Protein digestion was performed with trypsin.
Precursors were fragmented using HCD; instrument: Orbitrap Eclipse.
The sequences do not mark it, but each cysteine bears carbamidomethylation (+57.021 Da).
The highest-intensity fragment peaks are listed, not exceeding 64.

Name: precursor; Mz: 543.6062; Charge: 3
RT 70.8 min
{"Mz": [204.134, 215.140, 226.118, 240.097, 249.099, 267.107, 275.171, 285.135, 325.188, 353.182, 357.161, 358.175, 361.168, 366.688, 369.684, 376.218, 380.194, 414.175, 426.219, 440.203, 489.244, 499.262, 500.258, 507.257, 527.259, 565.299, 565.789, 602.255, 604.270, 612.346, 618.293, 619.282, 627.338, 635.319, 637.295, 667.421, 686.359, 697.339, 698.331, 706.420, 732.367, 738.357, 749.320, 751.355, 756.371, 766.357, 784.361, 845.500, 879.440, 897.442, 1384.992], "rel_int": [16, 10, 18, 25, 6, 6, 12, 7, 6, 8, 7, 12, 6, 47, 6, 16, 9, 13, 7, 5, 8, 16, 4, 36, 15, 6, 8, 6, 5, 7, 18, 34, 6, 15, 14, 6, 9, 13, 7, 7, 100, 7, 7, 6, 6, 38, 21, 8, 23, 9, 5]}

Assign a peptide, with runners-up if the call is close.
EQIEHFIPQMTAGK
Probability: 0.99

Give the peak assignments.
204.13 y(2); 226.12 int(PQ); 240.10 b(2)-H2O; 249.10 int(EH-H2O); 267.11 int(EH); 275.17 y(3); 285.14 int(HF); 353.18 b(3)-H2O; 357.16 int(PQM); 358.18 y(7)-NH3²⁺; 366.69 y(7)²⁺; 376.22 y(4); 380.19 int(IEH); 414.18 int(EHF); 489.24 y(5)-H2O; 507.26 y(5); 527.26 int(IEHF); 565.30 y(10)²⁺; 618.29 y(6)-NH3; 619.28 b(5)-H2O; 635.32 y(6); 637.30 b(5); 686.36 y(12)²⁺; 732.37 y(7); 756.37 a(6); 766.36 b(6)-H2O; 784.36 b(6); 879.44 b(7)-H2O; 897.44 b(7)

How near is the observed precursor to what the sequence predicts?
Calc. m/z 543.6082, error -3.7 ppm.

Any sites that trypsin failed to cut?
Missed sites: 0.

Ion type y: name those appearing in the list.
y2, y3, y4, y5, y6, y7, y10 and y12.